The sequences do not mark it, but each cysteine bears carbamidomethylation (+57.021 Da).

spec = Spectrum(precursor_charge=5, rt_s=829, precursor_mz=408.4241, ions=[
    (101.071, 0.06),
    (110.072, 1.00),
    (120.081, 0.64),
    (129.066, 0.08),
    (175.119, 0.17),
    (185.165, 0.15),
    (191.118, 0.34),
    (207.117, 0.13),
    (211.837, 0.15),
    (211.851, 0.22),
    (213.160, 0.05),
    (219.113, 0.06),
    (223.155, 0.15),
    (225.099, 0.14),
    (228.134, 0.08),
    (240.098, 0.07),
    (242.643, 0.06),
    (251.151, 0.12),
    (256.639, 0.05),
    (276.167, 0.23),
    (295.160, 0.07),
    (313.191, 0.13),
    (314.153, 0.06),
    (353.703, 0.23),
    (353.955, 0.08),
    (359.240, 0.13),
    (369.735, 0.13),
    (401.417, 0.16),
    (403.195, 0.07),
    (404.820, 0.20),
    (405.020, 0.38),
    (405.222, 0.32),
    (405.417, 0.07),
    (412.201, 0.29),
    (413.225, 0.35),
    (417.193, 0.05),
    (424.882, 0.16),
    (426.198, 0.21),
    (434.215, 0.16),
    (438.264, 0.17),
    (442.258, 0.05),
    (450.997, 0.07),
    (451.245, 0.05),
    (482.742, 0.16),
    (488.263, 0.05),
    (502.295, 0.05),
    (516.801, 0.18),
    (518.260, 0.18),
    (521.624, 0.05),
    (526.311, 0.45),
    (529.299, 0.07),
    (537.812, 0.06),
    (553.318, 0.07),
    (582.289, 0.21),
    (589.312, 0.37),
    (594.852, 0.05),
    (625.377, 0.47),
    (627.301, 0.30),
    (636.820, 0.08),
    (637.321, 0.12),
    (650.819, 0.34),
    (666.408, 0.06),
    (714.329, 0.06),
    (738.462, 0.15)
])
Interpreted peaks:
H immonium	110.07
F immonium	120.08
y5	625.38
y4	526.31
parent-17^5+	405.02
y3	413.23
a2	191.12
b11^2+	650.82
parent-17^5+ isotope	405.22
b5	627.30
y2	276.17
b7^2+	426.20
b10^2+	582.29
parent-18^5+	404.82
b9^2+	518.26
y7^2+	438.26
y1	175.12
b11^3+	434.22
b8^2+	482.74
internal HL-28	223.16
y6	738.46
internal IV-28	185.17
internal SH	225.10
y5^2+	313.19
y3^2+	207.12
y6^2+	369.74
internal HL	251.15
y9-17^2+	529.30
Q immonium	101.07
b2	219.11
b6	714.33
y9^2+	537.81
b5^2+	314.15
b4^2+	256.64
internal IV	213.16
y11^3+	442.26
y8^2+	502.30
b7-18^2+	417.19
Proposed peptide: AFRHDSHLAQHIVIHTR
Confidence: 0.99
Runners-up: n/a
Modified residues: none | Calculated mass: 2037.0769 Da | Mass error: +3.5 ppm | Matched intensity: 73% | Backbone bonds with an ion: 14 of 16 | Source protein: Zinc finger protein 888 (ZNF888, P0CJ79) | Position in protein: 390-406 | Protein's organism: Homo sapiens

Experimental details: Source species: Homo sapiens. Sample details: strain: U2OS; material: cells; method: Q Exactive HF; fraction: F6. The protease used was trypsin. Fragment ions were generated by HCD.